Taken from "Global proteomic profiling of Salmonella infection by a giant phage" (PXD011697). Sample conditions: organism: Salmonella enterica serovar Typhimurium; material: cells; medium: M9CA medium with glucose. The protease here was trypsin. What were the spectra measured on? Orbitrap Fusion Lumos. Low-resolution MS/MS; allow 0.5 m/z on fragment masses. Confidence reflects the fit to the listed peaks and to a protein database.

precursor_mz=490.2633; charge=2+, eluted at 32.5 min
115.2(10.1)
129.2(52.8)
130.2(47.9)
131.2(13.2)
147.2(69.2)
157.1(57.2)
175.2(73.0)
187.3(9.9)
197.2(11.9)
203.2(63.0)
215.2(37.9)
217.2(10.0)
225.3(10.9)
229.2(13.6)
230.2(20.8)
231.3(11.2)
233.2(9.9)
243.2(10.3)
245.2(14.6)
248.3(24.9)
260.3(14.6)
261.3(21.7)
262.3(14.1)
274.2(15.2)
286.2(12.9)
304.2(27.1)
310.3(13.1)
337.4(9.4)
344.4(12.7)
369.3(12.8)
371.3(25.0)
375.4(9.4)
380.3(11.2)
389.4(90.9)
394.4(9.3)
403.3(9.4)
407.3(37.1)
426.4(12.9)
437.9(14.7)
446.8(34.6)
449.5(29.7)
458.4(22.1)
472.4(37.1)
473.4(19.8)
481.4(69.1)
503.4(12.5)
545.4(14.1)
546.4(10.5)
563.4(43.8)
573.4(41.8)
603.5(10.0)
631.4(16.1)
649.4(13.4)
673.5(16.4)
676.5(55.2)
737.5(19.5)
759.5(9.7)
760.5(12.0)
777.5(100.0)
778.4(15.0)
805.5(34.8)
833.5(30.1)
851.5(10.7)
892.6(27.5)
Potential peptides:
* SDTLRPYK (99%)
Modifications: none
Calculated mass: 978.5134 Da
Error: -1.4 ppm
Matched intensity: 54%
Measured neutral mass: 978.512 Da
Order not shown by the fragments: none
Ions assigned:
y1-H2O 129.2
y1 147.2
a2 175.2
b2 203.2
b3-H2O 286.2
b3 304.2
y2 310.3
y6++ or y3-H2O 389.4
y3 407.3
y7++ 446.8
precursor-H2O++ 481.4
a5 or y4-H2O 545.4
y4 563.4
b5 573.4
y5 676.5
y6-H2O 759.5
y6-NH3 760.5
y6 777.5
y6 M+1 778.4
b7 833.5
y7 892.6